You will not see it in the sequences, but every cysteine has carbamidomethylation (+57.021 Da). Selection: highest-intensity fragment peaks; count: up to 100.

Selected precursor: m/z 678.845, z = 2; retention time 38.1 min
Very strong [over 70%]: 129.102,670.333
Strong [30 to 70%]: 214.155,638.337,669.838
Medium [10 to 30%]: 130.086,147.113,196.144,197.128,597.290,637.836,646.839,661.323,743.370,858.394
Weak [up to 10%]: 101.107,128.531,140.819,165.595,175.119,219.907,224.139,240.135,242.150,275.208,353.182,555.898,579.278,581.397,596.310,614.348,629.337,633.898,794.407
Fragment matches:
  147.113 y1 +K
  275.208 y2 +K
  596.310 y5 +SSM(ox)
  743.370 y6 +F
  858.394 y7 +D
  242.150 b2 +QL
  129.102 y1-H2O
  130.086 y1-NH3
  579.278 y5-NH3
  794.407 y7-CH4SO
  224.139 b2-H2O
  353.182 b3-H2O
  597.290 b5-NH3
  214.155 a2
  669.838 parent-H2O++
  670.333 parent-NH3++
  101.107 immonium K
Best match: QLEKDFSSM(ox)KK (99%)
Chemical formula: C58H97N15O20S; Explained intensity: 64%; Cleavages seen: 6 of 10; Protein match: Large ribosomal subunit protein uL3 (RPL3, P39023)

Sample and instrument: organism=Homo sapiens. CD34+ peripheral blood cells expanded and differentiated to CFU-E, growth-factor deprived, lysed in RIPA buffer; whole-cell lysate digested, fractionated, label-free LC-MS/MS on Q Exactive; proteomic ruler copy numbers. Conditions of this sample: strain: primary erythroid progenitor (CFU-E) cells; material: whole cell lysate; clinical group: healthy donor; treatment: unstimulated, growth factor deprived; method: label-free LC-MS/MS, Q Exactive. Peptides were produced with trypsin as the protease. Acquired with HCD fragmentation.